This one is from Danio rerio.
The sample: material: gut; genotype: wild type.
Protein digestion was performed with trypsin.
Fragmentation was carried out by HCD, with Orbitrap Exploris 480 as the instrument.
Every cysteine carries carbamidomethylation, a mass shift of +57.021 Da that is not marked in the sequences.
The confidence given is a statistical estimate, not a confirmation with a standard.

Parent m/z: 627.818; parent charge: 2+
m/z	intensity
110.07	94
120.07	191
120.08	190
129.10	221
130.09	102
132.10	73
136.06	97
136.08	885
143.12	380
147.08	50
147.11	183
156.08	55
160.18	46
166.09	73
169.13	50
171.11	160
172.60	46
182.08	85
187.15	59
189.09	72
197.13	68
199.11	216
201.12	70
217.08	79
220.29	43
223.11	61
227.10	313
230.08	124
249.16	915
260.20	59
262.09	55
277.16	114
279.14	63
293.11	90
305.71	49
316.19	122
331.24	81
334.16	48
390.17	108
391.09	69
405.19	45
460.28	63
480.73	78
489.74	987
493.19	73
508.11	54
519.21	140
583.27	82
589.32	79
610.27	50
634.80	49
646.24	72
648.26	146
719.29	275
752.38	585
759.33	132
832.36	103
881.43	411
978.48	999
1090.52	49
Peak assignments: 129.10 y1-H2O; 130.09 y1-NH3; 136.08 imm. Y; 147.11 y1; 199.11 int(PE-CO); 227.10 int(PE); 249.16 a2; 260.20 y2; 277.16 b2; 293.11 int(EY); 331.24 y3; 390.17 int(PEY); 460.28 y4; 480.73 y8-H2O++; 489.74 y8++; 493.19 int(YEEA); 519.21 int(PEYE); 589.32 y5; 648.26 int(PEYEE); 719.29 int(PEYEEA); 752.38 y6; 881.43 y7; 978.48 y8; 1090.52 b9-H2O
Top hit: YIPEYEEALK
Match confidence: 99%
Mods: none; Elemental formula: C59H87N11O19; Monoisotopic mass: 1253.6180 Da; Explained intensity: 69%; Backbone bonds with an ion: 8 of 9; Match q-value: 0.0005; Protein: Electron transfer flavoprotein-ubiquinone oxidoreductase (etfdh, Q66I16)